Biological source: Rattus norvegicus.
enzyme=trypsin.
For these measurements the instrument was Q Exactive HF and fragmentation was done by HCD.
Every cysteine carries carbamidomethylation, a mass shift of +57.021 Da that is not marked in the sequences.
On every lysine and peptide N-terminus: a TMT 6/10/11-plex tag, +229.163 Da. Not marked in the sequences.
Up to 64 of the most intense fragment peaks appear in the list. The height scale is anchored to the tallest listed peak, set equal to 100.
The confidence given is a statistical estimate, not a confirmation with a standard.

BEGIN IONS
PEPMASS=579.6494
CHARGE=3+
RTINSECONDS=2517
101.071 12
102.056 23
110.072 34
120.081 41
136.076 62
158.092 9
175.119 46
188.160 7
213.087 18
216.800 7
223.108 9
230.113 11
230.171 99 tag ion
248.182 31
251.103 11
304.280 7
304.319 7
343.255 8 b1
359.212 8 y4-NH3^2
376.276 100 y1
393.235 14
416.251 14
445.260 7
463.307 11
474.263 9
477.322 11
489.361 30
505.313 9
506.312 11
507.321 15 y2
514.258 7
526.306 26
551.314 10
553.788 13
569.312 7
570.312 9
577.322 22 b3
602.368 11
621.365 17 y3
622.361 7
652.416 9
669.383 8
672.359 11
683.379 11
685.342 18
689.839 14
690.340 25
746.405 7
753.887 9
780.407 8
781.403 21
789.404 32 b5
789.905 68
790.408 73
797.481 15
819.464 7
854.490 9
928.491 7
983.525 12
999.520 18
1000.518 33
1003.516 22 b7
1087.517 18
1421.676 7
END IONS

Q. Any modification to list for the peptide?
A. Yes, modified as follows: oxidation on M3.

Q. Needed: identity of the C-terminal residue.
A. K = lysine.

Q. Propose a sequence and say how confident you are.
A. ISM[Oxidation]PDVDLNMK [0.99]

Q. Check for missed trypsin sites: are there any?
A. The peptide contains none.

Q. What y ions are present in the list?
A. y1, y2 and y3.

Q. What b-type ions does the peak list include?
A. b1, b3, b5 and b7.